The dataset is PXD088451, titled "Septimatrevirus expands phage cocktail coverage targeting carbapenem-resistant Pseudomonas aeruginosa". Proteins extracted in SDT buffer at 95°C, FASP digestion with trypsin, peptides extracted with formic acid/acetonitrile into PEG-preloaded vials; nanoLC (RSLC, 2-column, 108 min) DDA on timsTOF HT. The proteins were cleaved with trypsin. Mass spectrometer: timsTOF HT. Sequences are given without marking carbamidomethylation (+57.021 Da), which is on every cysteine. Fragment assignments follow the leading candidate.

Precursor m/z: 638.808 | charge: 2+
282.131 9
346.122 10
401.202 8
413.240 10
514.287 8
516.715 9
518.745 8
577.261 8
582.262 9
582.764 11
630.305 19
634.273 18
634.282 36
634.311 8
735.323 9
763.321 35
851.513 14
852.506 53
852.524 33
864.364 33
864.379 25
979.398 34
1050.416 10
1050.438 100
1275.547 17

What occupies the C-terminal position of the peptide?
Arginine, R.

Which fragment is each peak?
577.261 y5, 634.282 y6 +G, 763.321 y7 +E, 864.364 y8 +T, 979.398 y9 +D, 1050.438 y10 +A, 582.262 y11++ +L, 413.240 b4, 514.287 b5 +T, 516.715 y10-H2O++, 346.122 internal-DTE, 401.202 internal-LADT, 582.764 y11++ iso1

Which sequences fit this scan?
LLADTEGSGEER (confidence 0.99)